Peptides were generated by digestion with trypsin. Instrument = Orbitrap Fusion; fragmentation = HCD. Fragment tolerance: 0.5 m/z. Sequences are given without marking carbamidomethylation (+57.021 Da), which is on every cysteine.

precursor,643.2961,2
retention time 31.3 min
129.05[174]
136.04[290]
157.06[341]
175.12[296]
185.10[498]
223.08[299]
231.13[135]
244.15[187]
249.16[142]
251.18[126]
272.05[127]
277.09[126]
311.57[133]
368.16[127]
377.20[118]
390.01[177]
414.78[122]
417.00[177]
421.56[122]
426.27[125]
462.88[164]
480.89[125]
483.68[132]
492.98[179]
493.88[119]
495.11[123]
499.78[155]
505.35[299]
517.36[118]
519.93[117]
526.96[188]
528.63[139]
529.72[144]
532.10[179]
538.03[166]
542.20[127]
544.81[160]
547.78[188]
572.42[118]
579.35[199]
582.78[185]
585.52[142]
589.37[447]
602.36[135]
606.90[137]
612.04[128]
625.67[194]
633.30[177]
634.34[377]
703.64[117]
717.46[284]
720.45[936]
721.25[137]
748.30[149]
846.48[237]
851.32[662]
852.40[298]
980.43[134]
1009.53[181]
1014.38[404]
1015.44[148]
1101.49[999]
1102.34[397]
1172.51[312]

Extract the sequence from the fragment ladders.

The uncharged mass of the precursor at m/z 643.2961 (2+) is 1284.578 Da.

y ions, from the C-terminus, starting at water plus a proton (19.018):
y1 175.12: +156.10 = R
y3 377.20: +202.08 = tentatively A + M, or D + S, or T + T, order unknown
y4 505.35: +128.15 = K/Q
y5 633.30: +127.95 = K/Q
y6 720.45: +87.15 = S
y7 851.32: +130.87 = M
y8 1014.38: +163.06 = Y
y9 1101.49: +87.11 = S
y10 1172.51: +71.02 = A
What remains between the final y ion and the whole peptide (MH+)? 113.07 = L/I

Reading, N- to C-terminus: LASYMS(K/Q)(K/Q)[202.08 Da]R (unresolved stretches are given as masses). Each L may be isoleucine.

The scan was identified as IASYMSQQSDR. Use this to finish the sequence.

202.08: SD, 202.059 by calculation
The peptide's calculated mass is 1284.577 Da.

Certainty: confident, 99%
Peak labels: immonium Y (136.04), a2 (157.06), y1 (175.12), b2 (185.10), a3 (244.15), b3 or y2-H2O (272.05), y3 (377.20), y7++ (426.27), y4 (505.35), y5 (633.30), p-H2O++ (634.34), y6 (720.45), y6 isotope (721.25), y7 (851.32), y7 isotope (852.40), y8 (1014.38), y8 isotope (1015.44), y9 (1101.49), y9 isotope (1102.34), y10 (1172.51)